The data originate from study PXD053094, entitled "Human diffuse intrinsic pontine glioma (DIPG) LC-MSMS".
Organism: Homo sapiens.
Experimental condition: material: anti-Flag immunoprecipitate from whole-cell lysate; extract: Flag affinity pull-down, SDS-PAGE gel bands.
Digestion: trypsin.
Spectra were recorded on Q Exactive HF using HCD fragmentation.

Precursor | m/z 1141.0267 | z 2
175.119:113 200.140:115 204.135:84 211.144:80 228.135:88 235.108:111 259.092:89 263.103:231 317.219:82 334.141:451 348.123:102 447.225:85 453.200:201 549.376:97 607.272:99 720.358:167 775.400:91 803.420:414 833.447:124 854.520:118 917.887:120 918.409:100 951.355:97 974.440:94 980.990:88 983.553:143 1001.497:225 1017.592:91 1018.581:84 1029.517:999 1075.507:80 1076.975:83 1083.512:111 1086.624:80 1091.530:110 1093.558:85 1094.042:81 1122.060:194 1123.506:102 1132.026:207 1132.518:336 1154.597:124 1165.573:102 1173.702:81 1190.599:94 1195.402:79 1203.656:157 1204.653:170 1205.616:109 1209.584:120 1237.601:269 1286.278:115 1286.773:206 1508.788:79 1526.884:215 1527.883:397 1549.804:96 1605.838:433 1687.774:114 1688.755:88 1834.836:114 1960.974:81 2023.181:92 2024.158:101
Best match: DFAIFGFDEDLQQEGTLLGK + a calcium ion in place of two protons (+37.947 Da) (site open) (confidence 40%); or another sequence or form (confidence 60%)
Measured neutral mass: 2280.039 Da
Peak identities: b3 = 334.141, precursor-NH3^2+ = 1132.518, b2 = 263.103, precursor-H2O^2+ = 1132.026, y15 = 1687.774, y16 = 1834.836, a2 = 235.108, y19^2+ = 1083.512, b8 = 951.355, y17^2+ = 974.440, b4 = 447.225, y2 = 204.135, y3 = 317.219, y10 = 1086.624